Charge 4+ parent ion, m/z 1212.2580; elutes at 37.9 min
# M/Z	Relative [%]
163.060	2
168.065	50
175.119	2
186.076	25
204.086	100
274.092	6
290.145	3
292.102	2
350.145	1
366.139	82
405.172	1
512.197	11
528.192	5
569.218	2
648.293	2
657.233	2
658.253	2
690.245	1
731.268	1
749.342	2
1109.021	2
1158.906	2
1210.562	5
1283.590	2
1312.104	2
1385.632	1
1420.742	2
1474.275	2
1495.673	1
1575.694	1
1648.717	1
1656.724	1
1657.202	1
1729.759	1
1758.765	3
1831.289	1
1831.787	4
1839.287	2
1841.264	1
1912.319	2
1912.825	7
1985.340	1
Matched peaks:
y1 +R 175.12
y2 +D 290.15
y3 +D 405.17
y6 +GSV 648.29
y7 +T 749.34
oxonium HexNAc-2H2O 168.07
oxonium HexNAc-H2O 186.08
oxonium HexNAc 204.09
oxonium NeuAc-H2O 274.09
oxonium NeuAc 292.10
oxonium HexHexNAc 366.14
oxonium HexHexNAcFuc 512.20
oxonium Hex2HexNAc 528.19
oxonium HexHexNAcNeuAc 657.23
Y0²⁺ 1109.02
Y1²⁺ 1210.56
Y1+Fuc²⁺ 1283.59
Y2²⁺ 1312.10
Putative IDs:
#1 SLGSGGSVSQLFSN(HexNAc6Hex6Fuc1NeuAc1)FTGSVDDR isolated at M+1: 0.90
Modifications: an N-glycan of composition HexNAc6Hex6Fuc1NeuAc1 on N14 | Theoretical neutral mass: 4843.9811 Da | Explained intensity: 87% | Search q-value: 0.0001 | Neutral mass: 4845.003 Da (M+1 peak) | Residues the ladder does not order: S1-F15, G17-V19

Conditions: For digestion, trypsin was used. Fragmentation type: HCD.